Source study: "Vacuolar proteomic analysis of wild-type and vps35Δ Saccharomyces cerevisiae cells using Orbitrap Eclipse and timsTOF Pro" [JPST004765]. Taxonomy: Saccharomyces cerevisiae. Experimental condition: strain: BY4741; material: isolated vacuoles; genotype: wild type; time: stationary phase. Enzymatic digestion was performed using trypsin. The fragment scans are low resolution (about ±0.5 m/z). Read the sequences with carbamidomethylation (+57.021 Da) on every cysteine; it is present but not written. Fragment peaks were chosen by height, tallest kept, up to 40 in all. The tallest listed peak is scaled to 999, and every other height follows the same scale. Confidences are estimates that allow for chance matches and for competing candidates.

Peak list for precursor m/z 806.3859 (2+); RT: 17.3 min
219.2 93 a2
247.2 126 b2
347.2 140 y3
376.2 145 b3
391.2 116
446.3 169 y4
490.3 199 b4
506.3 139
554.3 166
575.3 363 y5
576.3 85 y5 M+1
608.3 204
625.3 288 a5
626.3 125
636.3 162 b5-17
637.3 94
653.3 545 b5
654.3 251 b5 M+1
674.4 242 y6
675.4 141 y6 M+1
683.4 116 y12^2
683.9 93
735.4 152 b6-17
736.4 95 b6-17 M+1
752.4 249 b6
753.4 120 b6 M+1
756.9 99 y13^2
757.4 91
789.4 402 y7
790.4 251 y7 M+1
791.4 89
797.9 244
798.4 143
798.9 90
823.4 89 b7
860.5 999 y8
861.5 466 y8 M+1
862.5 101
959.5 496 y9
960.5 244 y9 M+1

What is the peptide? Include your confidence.
VFENYVADVEVDGR
Estimated confidence: 99%

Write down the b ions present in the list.
b2, b3, b4, b5, b6 and b7.

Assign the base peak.
The m/z 860.5 peak is y8, meaning the last 8 residues (ADVEVDGR), charge 1+.